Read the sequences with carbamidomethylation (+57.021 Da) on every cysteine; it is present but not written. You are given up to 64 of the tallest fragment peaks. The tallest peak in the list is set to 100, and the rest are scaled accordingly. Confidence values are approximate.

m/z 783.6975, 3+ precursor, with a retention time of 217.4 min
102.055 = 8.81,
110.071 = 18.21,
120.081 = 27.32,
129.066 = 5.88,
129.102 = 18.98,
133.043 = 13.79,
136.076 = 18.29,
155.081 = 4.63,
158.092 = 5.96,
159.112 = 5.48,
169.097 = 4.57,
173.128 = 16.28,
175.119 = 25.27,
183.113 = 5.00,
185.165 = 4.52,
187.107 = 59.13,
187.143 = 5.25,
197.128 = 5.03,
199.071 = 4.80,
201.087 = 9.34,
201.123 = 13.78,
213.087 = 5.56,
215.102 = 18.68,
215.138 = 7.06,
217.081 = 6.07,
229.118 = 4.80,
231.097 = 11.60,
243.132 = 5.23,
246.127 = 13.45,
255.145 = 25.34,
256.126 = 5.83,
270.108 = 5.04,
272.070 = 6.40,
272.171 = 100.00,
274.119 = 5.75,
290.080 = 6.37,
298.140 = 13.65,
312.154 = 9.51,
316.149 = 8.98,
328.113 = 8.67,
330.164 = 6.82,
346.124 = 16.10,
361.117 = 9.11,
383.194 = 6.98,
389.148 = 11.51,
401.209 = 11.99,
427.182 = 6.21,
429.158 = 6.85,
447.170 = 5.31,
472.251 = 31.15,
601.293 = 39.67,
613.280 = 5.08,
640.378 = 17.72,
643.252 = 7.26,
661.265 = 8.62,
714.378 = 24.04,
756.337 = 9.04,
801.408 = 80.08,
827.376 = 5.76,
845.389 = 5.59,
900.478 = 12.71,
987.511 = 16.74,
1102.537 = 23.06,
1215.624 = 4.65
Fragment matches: 175.119 = y1; 272.171 = y2; 401.209 = y3; 472.251 = y4; 601.293 = y5; 714.378 = y6; 801.408 = y7; 900.478 = y8; 987.511 = y9; 1102.537 = y10; 1215.624 = y11; 215.102 = b2; 316.149 = b3; 661.265 = b6; 845.389 = b8; 158.092 = y1-NH3; 255.145 = y2-NH3; 298.140 = b3-H2O; 427.182 = b4-H2O; 643.252 = b6-H2O; 756.337 = b7-H2O; 827.376 = b8-H2O; 187.107 = a2; 173.128 = internal VT-CO; 183.113 = internal VT-H2O; 187.143 = internal TL-CO; 197.128 = internal TL-H2O; 199.071 = internal DT-H2O; 201.087 = internal AE; 201.123 = internal VT; 213.087 = internal TE-H2O; 215.138 = internal TL; 217.081 = internal DT; 229.118 = internal ID; 231.097 = internal TE; 243.132 = internal LE; 246.127 = internal CI-CO; 272.070 = internal EC-H2O; 274.119 = internal CI; 290.080 = internal EC; 312.154 = internal VTE-H2O; 328.113 = internal TED-H2O; 330.164 = internal VTE; 346.124 = internal TED; 361.117 = internal AEC; 389.148 = internal CID; 447.170 = internal TEDT; 102.055 = immonium E; 133.043 = immonium C(cam)
Possible identities:
  DVTEDTLAECIDSVSLEAEPR: 99%
Molecular formula: C96H157N25O41S
Calculated monoisotopic mass: 2348.0690 Da
Error: +0.7 ppm
Explained intensity: 83%
Bond coverage: 15 of 20
Species: Homo sapiens
Measured neutral mass: 2348.071 Da
Residues the ladder does not order: D1-V2, E4-T6, L7-A8, E9-C10

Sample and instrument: Sample organism: Homo sapiens. Sample details: material: primary fibroblasts; treatment: untreated control; extract: cytoplasmic fraction; method: LC-MS/MS data-dependent, Q Exactive, label-free. Fragmentation was carried out by HCD.